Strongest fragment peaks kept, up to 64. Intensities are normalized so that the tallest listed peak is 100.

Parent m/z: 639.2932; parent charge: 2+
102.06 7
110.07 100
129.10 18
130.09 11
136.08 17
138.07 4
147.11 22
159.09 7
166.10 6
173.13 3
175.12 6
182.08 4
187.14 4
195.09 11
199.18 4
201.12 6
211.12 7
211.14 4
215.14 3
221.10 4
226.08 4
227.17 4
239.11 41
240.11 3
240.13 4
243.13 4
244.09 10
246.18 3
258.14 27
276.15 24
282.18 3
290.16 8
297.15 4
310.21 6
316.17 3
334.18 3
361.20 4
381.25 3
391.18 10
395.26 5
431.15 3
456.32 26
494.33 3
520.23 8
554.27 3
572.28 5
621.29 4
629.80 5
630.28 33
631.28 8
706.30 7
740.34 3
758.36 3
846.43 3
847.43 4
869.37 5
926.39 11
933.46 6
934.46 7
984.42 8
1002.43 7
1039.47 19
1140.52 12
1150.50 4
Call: HTLGYWEDEK (0.99)
Molecular formula: C58H80N14O19
Error: -0.4 ppm
Bonds covered: 8 of 9
From protein: Succinate dehydrogenase [ubiquinone] flavoprotein subunit 1, mitochondrial (SDH1-1, O82663)
Location: 598-607
Taxon: Arabidopsis thaliana
Observed mass: 1276.572 Da
Order not shown by the fragments: G4-Y5
Peak assignments: 147.11 (y1) | 276.15 (y2) | 391.18 (y3) | 520.23 (y4) | 706.30 (y5) | 926.39 (y7) | 1039.47 (y8) | 1140.52 (y9) | 239.11 (b2) | 572.28 (b5) | 758.36 (b6) | 1002.43 (b8) | 129.10 (y1-H2O) | 130.09 (y1-NH3) | 258.14 (y2-H2O) | 221.10 (b2-H2O) | 334.18 (b3-H2O) | 554.27 (b5-H2O) | 740.34 (b6-H2O) | 984.42 (b8-H2O) | 211.12 (a2) | 630.28 (p-H2O++) | 187.14 (internal TL-CO) | 215.14 (internal TL) | 431.15 (internal WED) | 102.06 (immonium E) | 110.07 (immonium H) | 136.08 (immonium Y) | 159.09 (immonium W)

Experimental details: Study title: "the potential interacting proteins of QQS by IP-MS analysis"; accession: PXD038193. Organism: Arabidopsis thaliana. Sample conditions: material: anthers; time: flower stage 12-15; genotype: QQS overexpression (35S:QQS-GFP); extract: anti-GFP immunoprecipitation. Proteolysis: trypsin. The spectra come from LTQ, and fragmentation was by HCD.